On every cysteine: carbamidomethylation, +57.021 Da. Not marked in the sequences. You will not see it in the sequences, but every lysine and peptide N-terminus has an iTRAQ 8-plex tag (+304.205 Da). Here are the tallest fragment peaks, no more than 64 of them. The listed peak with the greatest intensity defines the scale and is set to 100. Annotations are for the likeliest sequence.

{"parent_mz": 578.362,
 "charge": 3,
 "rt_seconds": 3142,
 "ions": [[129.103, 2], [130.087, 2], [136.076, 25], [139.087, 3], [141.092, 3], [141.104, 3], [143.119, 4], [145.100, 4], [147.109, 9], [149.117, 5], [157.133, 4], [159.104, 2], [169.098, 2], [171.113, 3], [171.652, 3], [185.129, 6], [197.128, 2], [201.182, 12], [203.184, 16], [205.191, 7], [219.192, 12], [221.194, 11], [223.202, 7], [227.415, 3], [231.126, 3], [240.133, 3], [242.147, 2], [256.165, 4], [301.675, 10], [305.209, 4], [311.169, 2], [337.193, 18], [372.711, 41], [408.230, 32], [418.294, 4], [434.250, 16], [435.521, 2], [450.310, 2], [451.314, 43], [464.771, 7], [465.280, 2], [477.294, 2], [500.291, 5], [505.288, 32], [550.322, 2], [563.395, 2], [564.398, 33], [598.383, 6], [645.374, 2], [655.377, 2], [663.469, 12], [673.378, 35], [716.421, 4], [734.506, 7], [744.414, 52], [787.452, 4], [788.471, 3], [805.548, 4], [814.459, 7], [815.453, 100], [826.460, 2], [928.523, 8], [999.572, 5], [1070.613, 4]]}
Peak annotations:
- 451.314: y1
- 564.398: y2
- 663.469: y3
- 734.506: y4
- 805.548: y5
- 434.250: b1
- 505.288: b2
- 673.378: b4
- 744.414: b5
- 815.453: b6
- 928.523: b7
- 999.572: b8
- 1070.613: b9
- 655.377: b4-H2O
- 477.294: a2
- 716.421: a5
- 787.452: a6
- 143.119: internal AV-CO
- 157.133: internal AL-CO
- 169.098: internal AP
- 171.113: internal AV
- 185.129: internal AL
- 240.133: internal APA
- 242.147: internal AAV
- 256.165: internal AAL
- 311.169: internal APAA
- 305.209: whole tag
Peptide candidates: {"EAPAAALAAVLK": "99%"}
Modified residues: only the fixed ones | Chemical formula: C65[13C]14H137N19[15N]2O21 | Bonds covered: 10 of 11 | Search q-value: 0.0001

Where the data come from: The sample was taken from Capra hircus. The sample: strain: Anhui white goat; material: ovary; itraq mix: prepubertal and pubertal ovaries. Enzyme: trypsin. MS used: Q Exactive HF.